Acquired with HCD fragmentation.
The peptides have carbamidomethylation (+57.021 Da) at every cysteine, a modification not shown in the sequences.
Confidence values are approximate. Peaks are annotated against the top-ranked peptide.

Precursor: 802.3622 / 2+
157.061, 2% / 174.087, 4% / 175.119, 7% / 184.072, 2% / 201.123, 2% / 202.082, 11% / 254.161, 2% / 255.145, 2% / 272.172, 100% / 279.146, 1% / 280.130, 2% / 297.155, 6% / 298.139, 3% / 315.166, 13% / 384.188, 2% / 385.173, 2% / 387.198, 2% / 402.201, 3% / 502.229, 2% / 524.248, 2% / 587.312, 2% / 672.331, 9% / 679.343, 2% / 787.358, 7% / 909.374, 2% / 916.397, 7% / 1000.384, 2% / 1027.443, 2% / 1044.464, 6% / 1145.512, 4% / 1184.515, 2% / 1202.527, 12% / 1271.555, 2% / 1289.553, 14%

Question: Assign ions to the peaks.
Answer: a(2) at 174.09 | y(1) at 175.12 | b(2)-H2O at 184.07 | int SL at 201.12 | b(2) at 202.08 | y(2)-H2O at 254.16 | y(2)-NH3 at 255.15 | y(2) at 272.17 | b(3)-H2O at 297.16 | b(3)-NH3 at 298.14 | b(3) at 315.17 | b(4)-H2O at 384.19 | b(4)-NH3 at 385.17 | y(3) at 387.20 | b(4) at 402.20 | y(4) at 502.23 | y(6) at 672.33 | y(7) at 787.36 | y(8) at 916.40 | y(9) at 1044.46 | y(10) at 1145.51 | y(11)-H2O at 1184.52 | y(11) at 1202.53 | y(12)-H2O at 1271.56 | y(12) at 1289.55

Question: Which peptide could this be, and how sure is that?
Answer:
1. NSLSGTQEDGLDDPR, 99%

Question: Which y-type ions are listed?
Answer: y1, y2, y3, y4, y6, y7, y8, y9, y10, y11 and y12.

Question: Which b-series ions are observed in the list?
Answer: b2, b3 and b4.

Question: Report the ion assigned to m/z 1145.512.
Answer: m/z 1145.512 is y(10): the last 10 residues (TQEDGLDDPR), charge 1+.